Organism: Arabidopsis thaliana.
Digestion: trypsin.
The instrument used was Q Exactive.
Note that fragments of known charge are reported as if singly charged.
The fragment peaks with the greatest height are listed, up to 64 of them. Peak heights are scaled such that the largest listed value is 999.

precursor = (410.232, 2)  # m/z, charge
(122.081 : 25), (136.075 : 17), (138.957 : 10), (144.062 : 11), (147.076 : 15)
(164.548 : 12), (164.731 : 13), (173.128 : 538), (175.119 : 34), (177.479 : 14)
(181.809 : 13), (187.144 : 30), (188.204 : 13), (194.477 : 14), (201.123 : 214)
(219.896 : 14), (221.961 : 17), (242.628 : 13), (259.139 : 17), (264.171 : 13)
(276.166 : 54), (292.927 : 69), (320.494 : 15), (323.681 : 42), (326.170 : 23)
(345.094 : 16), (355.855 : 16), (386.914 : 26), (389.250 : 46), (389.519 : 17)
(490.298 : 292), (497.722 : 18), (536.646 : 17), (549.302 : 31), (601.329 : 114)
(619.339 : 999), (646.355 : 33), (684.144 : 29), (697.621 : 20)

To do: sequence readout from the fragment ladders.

The neutral mass of the precursor (m/z 410.232, 2+) is 818.449 Da.

Reading from the C-terminal end, the y series starts at water plus a proton (19.018):
y1 175.119: +156.101 = R
y2 276.166: +101.047 = T
y3 389.250: +113.084 = L/I
y4 490.298: +101.048 = T
y5 619.339: +129.041 = E
From: last y ion; to: whole peptide (MH+); difference: 200.12 = perhaps L/I + S, or T + V (order unknown)

Together the steps give {200.12}ETLTR, with each open stretch written as its mass. L = Leu or Ile.

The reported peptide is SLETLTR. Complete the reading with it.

200.12 Da is SL, whose residues add up to 200.116.
The whole peptide comes to 818.450 Da, against 818.449 measured.

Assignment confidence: very high
Labelled peaks: 175.119: y1 | 276.166: y2 | 389.250: y3 | 490.298: y4 | 619.339: y5 | 201.123: b2 | 259.139: y2-17 | 601.329: y5-18 | 173.128: a2